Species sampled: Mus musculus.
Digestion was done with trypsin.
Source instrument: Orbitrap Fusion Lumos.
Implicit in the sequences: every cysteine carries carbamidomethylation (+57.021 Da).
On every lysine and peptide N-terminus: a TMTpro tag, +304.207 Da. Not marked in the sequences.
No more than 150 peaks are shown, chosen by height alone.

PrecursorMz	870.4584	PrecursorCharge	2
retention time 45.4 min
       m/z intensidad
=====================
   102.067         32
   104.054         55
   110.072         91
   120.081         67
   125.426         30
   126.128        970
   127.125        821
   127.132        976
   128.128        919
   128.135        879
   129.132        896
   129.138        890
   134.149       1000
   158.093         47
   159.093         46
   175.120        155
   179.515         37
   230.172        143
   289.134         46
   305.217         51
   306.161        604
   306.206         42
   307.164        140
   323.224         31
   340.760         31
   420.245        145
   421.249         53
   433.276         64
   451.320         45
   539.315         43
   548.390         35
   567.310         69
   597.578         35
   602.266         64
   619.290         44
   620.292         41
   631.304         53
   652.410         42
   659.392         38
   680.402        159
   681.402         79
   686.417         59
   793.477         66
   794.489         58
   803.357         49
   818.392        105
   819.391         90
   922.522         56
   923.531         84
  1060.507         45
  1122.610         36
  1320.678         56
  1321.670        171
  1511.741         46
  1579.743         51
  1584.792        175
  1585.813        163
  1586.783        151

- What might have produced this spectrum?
  DFLLEAQPTDMR
Confidence: confident

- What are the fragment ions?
  y1 175.120
y2 306.161
y5 619.290
y7 818.392
y9 1060.507
y11 1320.678
b1 420.245
b2 567.310
b3 680.402
b4 793.477
b5 922.522
y1-NH3 158.093
y2-NH3 289.134
y5-NH3 602.266
a2 539.315
a3 652.410
immonium M 104.054
immonium F 120.081
cleaved tag 305.217
reporter 126.128
reporter 127.125
reporter 127.132
reporter 128.128
reporter 128.135
reporter 129.132
reporter 129.138
reporter 134.149
y2 M+1 307.164
b1 M+1 421.249
b3 M+1 681.402
y7 M+1 819.391

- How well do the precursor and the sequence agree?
  Using the theoretical m/z of 870.4515, one obtains an error of +7.9 ppm.

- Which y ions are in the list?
  y1, y2, y5, y7, y9 and y11.

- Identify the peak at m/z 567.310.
  The ion b2 accounts for m/z 567.310: the first 2 residues (DF), charge 1+.